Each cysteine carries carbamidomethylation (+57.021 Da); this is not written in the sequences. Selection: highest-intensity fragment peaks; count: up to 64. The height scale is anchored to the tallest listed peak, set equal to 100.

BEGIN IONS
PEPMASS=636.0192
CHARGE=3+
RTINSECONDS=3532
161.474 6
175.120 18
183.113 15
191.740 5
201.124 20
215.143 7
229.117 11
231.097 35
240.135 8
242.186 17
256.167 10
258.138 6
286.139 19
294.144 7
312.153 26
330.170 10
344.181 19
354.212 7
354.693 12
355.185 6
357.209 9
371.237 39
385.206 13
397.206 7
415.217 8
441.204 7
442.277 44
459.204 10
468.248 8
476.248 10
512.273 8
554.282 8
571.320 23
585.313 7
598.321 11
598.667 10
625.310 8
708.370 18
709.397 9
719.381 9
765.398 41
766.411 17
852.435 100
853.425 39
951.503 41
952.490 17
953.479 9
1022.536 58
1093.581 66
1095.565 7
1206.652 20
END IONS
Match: IKEVTELAAVSGHEAPVR
How sure: 0.99
Modified residues: none | Calculated monoisotopic mass: 1905.0320 Da | Error: +2.0 ppm | Bonds covered: 13 of 17 | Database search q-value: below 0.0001 | Protein: Glutamyl aminopeptidase PepA (pepA, A0A0H2ZP50) | Protein positions: 8-25 | Protein's organism: Streptococcus pneumoniae | Precursor neutral mass: 1905.036 Da | Residues whose order the peaks leave open: E3-E6, P16-V17
Interpreted peaks:
- 175.120: y1
- 371.237: y3
- 442.277: y4
- 571.320: y5
- 708.370: y6
- 354.693: y6^2+
- 765.398: y7
- 852.435: y8
- 951.503: y9
- 476.248: y9^2+
- 1022.536: y10
- 1093.581: y11
- 1206.652: y12
- 598.321: y17^3+
- 242.186: b2
- 354.212: y3-NH3
- 183.113: int(VT-H2O)
- 201.124: int(VT)
- 229.117: int(EV)
- 231.097: int(TE)
- 256.167: int(LAA)
- 344.181: int(TEL)
- 385.206: int(ELAA)
- 397.206: int(EAPV)
- 415.217: int(TELA)
- 459.204: int(EVTE)

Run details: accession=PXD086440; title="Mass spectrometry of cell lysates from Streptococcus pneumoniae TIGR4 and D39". The study's record names Streptococcus pneumoniae TIGR4 and Streptococcus pneumoniae D39. The sample: strain: D39; genotype: wild type; material: cell lysate; extract: size-exclusion fractions 4-5, >10 kDa, SDS-PAGE band. Protein cleavage by trypsin. The mass spectrometer used for acquisition was Q Exactive HF.